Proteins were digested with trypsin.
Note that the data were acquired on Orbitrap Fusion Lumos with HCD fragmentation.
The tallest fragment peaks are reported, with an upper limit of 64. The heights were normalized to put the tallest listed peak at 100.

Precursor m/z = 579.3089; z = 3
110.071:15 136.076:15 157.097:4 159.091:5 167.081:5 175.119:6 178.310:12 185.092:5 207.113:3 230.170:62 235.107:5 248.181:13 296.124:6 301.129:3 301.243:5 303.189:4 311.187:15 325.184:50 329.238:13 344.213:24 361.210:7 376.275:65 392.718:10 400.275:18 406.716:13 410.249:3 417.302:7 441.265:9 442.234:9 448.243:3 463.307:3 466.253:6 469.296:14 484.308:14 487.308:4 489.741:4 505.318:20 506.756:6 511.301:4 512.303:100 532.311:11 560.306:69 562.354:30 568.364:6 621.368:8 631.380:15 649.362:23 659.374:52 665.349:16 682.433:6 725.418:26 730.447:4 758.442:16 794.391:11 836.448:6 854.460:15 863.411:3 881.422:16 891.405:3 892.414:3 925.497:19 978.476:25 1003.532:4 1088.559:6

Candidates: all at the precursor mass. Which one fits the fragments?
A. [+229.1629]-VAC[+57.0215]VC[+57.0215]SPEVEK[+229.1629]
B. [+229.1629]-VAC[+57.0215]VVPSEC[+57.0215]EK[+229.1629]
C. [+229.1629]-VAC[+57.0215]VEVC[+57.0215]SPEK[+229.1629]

(B)

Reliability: 99%
Matched peaks: intact tag at 230.170; a_1 at 301.243; b_1 at 329.238; y_1 at 376.275; b_2 at 400.275; y_2-H2O at 487.308; y_6²⁺ at 489.741; y_2 at 505.318; a_3 at 532.311; b_3 at 560.306; a_4 at 631.380; b_4 at 659.374; y_3 at 665.349; a_5 at 730.447; b_5 at 758.442; y_4 at 794.391; y_5-H2O at 863.411; y_5 at 881.422; y_6 at 978.476